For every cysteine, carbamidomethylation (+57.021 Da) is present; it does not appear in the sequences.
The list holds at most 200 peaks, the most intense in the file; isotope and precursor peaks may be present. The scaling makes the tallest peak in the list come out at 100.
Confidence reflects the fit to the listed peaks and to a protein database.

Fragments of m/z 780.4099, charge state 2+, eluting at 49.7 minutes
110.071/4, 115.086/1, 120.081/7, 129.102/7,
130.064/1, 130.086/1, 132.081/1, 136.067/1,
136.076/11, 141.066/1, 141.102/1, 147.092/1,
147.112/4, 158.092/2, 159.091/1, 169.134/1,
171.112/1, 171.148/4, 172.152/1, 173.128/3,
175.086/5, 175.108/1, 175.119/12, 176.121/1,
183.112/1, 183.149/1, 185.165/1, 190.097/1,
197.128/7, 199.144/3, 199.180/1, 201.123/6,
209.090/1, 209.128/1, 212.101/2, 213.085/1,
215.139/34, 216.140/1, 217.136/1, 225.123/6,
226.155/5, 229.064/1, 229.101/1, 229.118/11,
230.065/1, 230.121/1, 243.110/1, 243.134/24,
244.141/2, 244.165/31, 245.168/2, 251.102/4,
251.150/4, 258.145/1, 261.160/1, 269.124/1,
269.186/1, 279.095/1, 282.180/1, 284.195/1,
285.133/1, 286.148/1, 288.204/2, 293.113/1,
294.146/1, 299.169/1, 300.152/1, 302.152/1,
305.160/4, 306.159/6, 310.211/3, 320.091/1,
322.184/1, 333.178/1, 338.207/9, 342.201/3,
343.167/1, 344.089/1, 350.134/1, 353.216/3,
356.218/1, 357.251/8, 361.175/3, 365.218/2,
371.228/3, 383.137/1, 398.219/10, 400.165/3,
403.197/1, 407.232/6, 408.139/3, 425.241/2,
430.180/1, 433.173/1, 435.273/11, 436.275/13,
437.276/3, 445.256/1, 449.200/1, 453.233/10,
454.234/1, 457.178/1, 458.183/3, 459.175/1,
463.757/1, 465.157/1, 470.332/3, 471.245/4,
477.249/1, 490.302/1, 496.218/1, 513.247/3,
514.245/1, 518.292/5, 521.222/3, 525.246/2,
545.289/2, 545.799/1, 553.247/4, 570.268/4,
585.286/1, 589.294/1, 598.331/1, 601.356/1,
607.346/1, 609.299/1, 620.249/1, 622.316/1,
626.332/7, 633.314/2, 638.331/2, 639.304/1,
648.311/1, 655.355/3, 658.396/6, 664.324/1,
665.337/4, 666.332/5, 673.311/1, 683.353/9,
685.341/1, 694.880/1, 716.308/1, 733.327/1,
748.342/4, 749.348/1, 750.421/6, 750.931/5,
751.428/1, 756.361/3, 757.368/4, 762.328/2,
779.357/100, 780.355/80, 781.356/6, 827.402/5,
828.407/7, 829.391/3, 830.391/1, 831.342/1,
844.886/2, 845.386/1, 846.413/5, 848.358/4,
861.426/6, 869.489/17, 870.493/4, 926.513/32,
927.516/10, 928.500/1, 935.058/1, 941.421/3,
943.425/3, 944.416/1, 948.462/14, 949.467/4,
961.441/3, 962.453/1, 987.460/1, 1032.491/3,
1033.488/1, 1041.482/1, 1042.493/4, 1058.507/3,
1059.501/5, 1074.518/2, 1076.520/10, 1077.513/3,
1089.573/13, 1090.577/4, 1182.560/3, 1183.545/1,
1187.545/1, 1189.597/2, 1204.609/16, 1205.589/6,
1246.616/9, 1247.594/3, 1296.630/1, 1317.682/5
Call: ELLDYGPNGMLLPK
Est. probability: 0.99
PTMs: none
Molecular formula: C71H114N16O21S
Precursor mass error: -0.8 ppm
Intensity explained: 36%
Residues whose order the peaks leave open: E1-L2, P7-N8, G9-M10
What each peak is:
  215.139 a2
  926.513 y9
  244.165 y2
  243.134 b2
  869.489 y8
  1204.609 y11
  1089.573 y10
  229.118 internal LD
  136.076 Y immonium
  453.233 b4-H2O
  927.516 y9 isotope
  338.207 b3-H2O
  357.251 y3
  129.102 y1-H2O
  626.332 internal PNGMLL
  658.396 y6
  225.123 b2-H2O
  201.123 internal LD-CO
  1317.682 y12
  226.155 y2-H2O
  870.493 y8 isotope
  1090.577 y10 isotope
  251.102 internal DY-CO
  147.112 y1
  471.245 b4
  513.247 internal PNGML
  400.165 internal PNGM
  941.421 b9-H2O
  470.332 y4
  342.201 internal LLD
  212.101 internal PN
  245.168 y2 isotope
  545.289 y10(2+)
  269.124 internal GPN
  463.757 y9(2+)
  302.152 internal GML
  449.200 internal LDYG
  279.095 internal DY
  673.311 b6-H2O
  356.218 b3
  130.086 y1-NH3
  454.234 b4-H2O isotope
  230.121 internal LD isotope
  433.173 internal DYGP
  216.140 a2 isotope

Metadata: This sample is of Homo sapiens origin. Frag. method: HCD.